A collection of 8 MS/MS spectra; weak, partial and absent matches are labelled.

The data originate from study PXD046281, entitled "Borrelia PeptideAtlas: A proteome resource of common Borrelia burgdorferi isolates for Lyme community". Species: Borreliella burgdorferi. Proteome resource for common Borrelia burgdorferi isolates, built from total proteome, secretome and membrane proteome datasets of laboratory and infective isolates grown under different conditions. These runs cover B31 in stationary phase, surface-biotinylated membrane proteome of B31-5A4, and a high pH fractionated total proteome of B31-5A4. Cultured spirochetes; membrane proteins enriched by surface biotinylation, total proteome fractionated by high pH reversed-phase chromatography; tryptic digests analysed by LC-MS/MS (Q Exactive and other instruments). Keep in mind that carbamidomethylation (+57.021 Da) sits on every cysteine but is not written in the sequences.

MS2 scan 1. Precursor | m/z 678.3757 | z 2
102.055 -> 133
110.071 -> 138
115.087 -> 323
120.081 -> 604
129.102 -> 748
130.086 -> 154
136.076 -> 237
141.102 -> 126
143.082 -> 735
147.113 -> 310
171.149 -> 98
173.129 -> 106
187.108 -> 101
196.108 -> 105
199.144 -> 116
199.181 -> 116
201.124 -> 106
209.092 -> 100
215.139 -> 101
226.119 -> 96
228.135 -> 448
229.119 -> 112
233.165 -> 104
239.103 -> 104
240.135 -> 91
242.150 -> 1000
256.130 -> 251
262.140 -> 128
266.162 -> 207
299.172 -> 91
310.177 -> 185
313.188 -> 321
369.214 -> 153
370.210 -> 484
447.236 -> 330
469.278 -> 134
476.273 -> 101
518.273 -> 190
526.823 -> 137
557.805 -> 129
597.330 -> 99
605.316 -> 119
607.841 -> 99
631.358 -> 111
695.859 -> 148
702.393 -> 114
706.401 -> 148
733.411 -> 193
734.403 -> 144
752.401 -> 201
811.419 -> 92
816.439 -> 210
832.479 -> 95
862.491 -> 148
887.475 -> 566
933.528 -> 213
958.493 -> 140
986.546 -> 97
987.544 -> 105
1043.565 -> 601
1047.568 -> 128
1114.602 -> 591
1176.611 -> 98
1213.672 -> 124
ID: (+42.01)-VVAGVANALAHKY selected as M+1 [0.99]
PTMs: acetylation on the N-terminus
Bond coverage: 11 of 12
Peak labels: 110.071 [immonium H] | 136.076 [immonium Y] | 228.135 [int(VAG)] | 299.172 [int(NAL)] | 310.177 [y2] | 369.214 [b4] | 370.210 [int(ANAL)] | 447.236 [y3] | 518.273 [y4] | 557.805 [y11 2+] | 631.358 [y5] | 702.393 [y6] | 816.439 [y7] | 887.475 [y8] | 986.546 [y9] | 987.544 [y9 isotope] | 1043.565 [y10] | 1114.602 [y11] | 1213.672 [y12]

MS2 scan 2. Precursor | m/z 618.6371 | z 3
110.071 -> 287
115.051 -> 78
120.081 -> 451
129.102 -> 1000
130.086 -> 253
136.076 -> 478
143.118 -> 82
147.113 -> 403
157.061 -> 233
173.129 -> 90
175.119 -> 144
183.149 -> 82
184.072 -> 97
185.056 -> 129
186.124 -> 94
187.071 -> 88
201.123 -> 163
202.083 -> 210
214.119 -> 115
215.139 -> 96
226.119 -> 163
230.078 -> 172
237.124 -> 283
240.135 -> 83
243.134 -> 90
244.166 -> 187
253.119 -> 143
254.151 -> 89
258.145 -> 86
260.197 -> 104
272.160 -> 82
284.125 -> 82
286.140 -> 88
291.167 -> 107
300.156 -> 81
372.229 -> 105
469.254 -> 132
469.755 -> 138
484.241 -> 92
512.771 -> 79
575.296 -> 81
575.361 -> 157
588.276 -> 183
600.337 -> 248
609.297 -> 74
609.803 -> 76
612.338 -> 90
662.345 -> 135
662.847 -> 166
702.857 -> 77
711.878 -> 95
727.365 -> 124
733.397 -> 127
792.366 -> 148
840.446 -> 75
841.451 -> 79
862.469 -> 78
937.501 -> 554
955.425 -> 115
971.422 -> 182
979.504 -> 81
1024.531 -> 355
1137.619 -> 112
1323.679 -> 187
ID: none found

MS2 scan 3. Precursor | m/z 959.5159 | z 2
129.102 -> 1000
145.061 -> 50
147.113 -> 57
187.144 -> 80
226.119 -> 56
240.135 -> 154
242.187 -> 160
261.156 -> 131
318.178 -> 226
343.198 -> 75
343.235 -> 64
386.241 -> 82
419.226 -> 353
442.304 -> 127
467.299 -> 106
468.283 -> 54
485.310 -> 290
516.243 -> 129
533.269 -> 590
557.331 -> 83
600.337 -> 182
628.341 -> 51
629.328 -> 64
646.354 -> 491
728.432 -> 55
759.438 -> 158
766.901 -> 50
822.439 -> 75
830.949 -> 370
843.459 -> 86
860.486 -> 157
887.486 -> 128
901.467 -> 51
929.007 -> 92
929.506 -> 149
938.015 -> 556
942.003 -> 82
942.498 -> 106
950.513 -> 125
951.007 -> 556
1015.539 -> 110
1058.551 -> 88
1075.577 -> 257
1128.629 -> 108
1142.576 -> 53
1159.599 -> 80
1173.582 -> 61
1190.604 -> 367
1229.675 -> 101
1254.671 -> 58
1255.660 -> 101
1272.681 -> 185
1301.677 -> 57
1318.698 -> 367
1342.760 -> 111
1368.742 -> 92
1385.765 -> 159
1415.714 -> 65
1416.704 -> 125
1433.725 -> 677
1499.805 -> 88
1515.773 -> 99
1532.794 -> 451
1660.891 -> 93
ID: (+42.01)-TIKVDKDNTTIINTGNK selected as M+1 [0.99]
PTMs: acetylation on the N-terminus
Bond coverage: 15 of 16
Peak labels: 129.102 [y1-H2O] | 147.113 [y1] | 242.187 [int(IK)] | 261.156 [y2] | 318.178 [y3] | 343.198 [int(KVD)] | 419.226 [y4] | 516.243 [y5-NH3] | 533.269 [y5] | 628.341 [y6-H2O] | 629.328 [y6-NH3] | 646.354 [y6] | 759.438 [y7] | 766.901 [y14 2+] | 822.439 [y15-NH3 2+] | 830.949 [y15 2+] | 843.459 [y8-NH3] | 860.486 [y8] | 887.486 [y16 2+] | 950.513 [parent-NH3 2+] | 951.007 [parent-NH3 2+ isotope] | 1058.551 [y10-NH3] | 1075.577 [y10] | 1173.582 [y11-NH3] | 1190.604 [y11] | 1254.671 [b11-NH3] | 1255.660 [b11-NH3 isotope] | 1301.677 [y12-NH3] | 1318.698 [y12] | 1415.714 [y13-H2O] | 1416.704 [y13-NH3] | 1433.725 [y13] | 1515.773 [y14-NH3] | 1532.794 [y14] | 1660.891 [y15]

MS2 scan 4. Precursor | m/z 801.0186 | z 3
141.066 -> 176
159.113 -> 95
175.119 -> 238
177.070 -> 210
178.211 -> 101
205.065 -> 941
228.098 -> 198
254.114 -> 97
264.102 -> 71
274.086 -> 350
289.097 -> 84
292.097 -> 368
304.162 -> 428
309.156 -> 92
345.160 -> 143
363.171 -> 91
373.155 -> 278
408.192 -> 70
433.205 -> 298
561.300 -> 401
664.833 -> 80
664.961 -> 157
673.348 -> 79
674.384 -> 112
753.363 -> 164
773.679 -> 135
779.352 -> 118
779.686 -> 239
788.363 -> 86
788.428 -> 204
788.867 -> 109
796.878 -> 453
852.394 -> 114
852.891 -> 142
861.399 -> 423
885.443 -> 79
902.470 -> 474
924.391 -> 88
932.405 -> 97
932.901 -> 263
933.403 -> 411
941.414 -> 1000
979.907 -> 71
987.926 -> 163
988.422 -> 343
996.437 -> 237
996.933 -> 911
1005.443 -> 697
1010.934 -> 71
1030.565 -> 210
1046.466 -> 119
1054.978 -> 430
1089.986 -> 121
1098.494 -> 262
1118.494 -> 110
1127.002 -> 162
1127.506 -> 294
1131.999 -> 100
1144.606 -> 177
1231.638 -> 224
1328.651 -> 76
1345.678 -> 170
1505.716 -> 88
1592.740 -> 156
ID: M(+15.99)GSVQCESCNSNKNNIKEER selected as M+1 [0.99]
PTMs: oxidation on M1
Bond coverage: 19 of 19
Peak labels: 141.066 [b2-CH4SO] | 175.119 [y1] | 177.070 [a2] | 205.065 [b2] | 228.098 [b3-CH4SO] | 264.102 [a3] | 274.086 [b3-H2O] | 289.097 [int(QC)] | 292.097 [b3] | 304.162 [y2] | 373.155 [b4-H2O] | 433.205 [y3] | 561.300 [y4] | 664.833 [y11-NH3 2+] | 673.348 [y11 2+] | 674.384 [y5] | 753.363 [y12 2+] | 779.352 [parent-CH4SO 3+] | 779.686 [parent-CH4SO 3+ isotope] | 788.363 [y13-NH3 2+] | 788.428 [y6] | 788.867 [y13-NH3 2+ isotope] | 796.878 [y13 2+] | 852.394 [y14-H2O 2+] | 852.891 [y14-NH3 2+] | 861.399 [y14 2+] | 885.443 [y7-NH3] | 902.470 [y7] | 932.405 [y15-H2O 2+] | 932.901 [y15-NH3 2+] | 933.403 [y15-NH3 2+ isotope] | 941.414 [y15 2+] | 996.437 [y16-H2O 2+] | 996.933 [y16-NH3 2+] | 1005.443 [y16 2+] | 1030.565 [y8] | 1046.466 [y17-NH3 2+] | 1054.978 [y17 2+] | 1089.986 [y18-NH3 2+] | 1098.494 [y18 2+] | 1118.494 [y19-NH3 2+] | 1127.002 [y19 2+] | 1127.506 [y19 2+ isotope] | 1144.606 [y9] | 1231.638 [y10] | 1328.651 [y11-NH3] | 1345.678 [y11] | 1505.716 [y12] | 1592.740 [y13]

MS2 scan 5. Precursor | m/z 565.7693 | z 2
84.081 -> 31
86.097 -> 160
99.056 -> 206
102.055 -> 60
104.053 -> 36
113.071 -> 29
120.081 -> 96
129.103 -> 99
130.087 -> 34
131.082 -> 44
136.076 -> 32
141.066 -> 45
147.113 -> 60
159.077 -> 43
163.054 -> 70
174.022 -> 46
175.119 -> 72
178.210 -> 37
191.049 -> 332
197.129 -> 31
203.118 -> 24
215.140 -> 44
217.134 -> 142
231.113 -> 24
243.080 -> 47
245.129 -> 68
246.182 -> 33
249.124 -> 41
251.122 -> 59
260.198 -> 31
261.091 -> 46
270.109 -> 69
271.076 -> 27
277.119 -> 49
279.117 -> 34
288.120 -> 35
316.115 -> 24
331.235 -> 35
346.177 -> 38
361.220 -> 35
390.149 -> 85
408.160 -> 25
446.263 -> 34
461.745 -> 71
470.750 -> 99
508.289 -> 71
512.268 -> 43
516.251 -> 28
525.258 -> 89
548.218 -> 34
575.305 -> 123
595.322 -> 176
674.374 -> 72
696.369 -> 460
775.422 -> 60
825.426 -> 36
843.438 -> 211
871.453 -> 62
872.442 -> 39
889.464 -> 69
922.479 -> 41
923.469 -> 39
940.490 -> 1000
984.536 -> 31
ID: (+42.01)-M(+15.99)PFTSFSVR selected as M+1 [0.90]
PTMs: acetylation on the N-terminus and oxidation on M1
Bond coverage: 7 of 8
Peak labels: 104.053 [immonium M] | 120.081 [immonium F] | 175.119 [y1] | 217.134 [int(PF-CO)] | 231.113 [int(FT-H2O)] | 245.129 [int(PF)] | 249.124 [int(FT)] | 346.177 [int(PFT)] | 361.220 [y3] | 461.745 [y8-H2O 2+] | 470.750 [y8 2+] | 508.289 [y4] | 595.322 [y5] | 696.369 [y6] | 825.426 [y7-H2O] | 843.438 [y7] | 922.479 [y8-H2O] | 923.469 [y8-NH3] | 940.490 [y8]

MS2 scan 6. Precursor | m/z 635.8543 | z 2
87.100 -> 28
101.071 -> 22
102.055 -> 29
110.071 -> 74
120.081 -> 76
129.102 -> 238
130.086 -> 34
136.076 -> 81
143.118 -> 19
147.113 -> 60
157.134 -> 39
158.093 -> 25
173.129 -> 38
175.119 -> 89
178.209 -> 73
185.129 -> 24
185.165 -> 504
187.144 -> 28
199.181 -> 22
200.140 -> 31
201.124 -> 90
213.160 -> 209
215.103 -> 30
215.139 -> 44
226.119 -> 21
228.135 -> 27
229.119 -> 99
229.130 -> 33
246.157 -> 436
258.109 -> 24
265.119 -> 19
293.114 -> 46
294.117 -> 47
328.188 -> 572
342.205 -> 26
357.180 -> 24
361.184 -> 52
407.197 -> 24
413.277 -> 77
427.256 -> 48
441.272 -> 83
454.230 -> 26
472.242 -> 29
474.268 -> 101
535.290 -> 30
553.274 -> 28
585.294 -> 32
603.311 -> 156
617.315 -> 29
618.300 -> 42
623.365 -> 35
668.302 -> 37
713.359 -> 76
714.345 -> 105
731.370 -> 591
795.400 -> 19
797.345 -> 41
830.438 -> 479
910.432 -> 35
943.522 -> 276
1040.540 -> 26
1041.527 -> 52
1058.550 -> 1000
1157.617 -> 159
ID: no confident match

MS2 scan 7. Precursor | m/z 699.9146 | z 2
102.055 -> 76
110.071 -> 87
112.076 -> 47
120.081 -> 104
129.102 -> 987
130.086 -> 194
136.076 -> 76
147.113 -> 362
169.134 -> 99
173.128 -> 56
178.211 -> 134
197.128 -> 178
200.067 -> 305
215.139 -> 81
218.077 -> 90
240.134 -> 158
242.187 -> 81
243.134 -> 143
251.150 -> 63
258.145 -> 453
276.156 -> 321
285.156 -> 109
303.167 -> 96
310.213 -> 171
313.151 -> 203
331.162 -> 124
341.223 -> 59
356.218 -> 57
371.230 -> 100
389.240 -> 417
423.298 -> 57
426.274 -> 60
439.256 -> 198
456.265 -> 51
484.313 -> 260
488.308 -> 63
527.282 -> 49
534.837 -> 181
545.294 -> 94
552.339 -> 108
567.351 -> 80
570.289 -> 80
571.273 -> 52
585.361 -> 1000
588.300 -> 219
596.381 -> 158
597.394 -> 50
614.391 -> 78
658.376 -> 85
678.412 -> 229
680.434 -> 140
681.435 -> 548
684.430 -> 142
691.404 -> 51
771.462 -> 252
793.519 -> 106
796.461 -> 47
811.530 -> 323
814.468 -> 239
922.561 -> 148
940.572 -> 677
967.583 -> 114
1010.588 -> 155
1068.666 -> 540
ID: (+42.01)-SSIKELLPVLEK selected as M+1 [0.90]
PTMs: acetylation on the N-terminus
Bond coverage: 8 of 11
Peak labels: 102.055 [a1] | 129.102 [y1-H2O] | 130.086 [y1-NH3] | 147.113 [y1] | 169.134 [int(PV-CO)] | 197.128 [int(PV)] | 215.139 [int(EL-CO)] | 242.187 [int(IK)] | 243.134 [int(EL)] | 258.145 [y2-H2O] | 276.156 [y2] | 310.213 [int(LPV)] | 356.218 [int(ELL)] | 371.230 [y3-H2O] | 389.240 [y3] | 423.298 [int(LLPV)] | 439.256 [int(PVLE)] | 484.313 [int(IKEL)] | 488.308 [y4] | 534.837 [y9 2+] | 567.351 [y5-H2O] | 585.361 [y5] | 680.434 [y6-H2O] | 681.435 [y6-H2O isotope] | 793.519 [y7-H2O] | 811.530 [y7] | 922.561 [y8-H2O] | 940.572 [y8] | 1068.666 [y9]

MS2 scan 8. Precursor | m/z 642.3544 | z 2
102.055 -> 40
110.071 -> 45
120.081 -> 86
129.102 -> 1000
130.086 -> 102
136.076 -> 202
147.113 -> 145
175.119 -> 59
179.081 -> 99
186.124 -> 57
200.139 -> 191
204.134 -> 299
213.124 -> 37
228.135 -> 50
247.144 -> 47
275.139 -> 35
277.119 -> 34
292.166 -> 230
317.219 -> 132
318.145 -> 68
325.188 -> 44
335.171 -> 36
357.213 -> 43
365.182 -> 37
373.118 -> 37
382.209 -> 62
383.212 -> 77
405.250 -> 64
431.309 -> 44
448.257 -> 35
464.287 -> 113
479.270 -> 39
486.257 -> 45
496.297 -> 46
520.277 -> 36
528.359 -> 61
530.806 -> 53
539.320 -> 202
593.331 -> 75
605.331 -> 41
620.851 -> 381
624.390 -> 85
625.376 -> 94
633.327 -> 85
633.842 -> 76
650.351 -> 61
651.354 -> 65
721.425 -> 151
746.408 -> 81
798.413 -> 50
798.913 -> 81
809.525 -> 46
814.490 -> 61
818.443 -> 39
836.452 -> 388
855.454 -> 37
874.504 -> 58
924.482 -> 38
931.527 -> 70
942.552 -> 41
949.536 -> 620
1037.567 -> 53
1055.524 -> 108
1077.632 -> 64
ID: (+42.01)-YKIDKEFLGK selected as M+1 [0.99]
PTMs: acetylation on the N-terminus
Bond coverage: 9 of 9
Peak labels: 102.055 [immonium E] | 120.081 [immonium F] | 129.102 [y1-H2O] | 130.086 [y1-NH3] | 136.076 [immonium Y] | 147.113 [y1] | 186.124 [y2-H2O] | 204.134 [y2] | 277.119 [int(EF)] | 317.219 [y3] | 357.213 [int(KID)] | 464.287 [y4] | 486.257 [int(IDKE)] | 530.806 [y9-NH3 2+] | 539.320 [y9 2+] | 593.331 [y5] | 721.425 [y6] | 818.443 [y7-H2O] | 836.452 [y7] | 931.527 [y8-H2O] | 949.536 [y8] | 1077.632 [y9]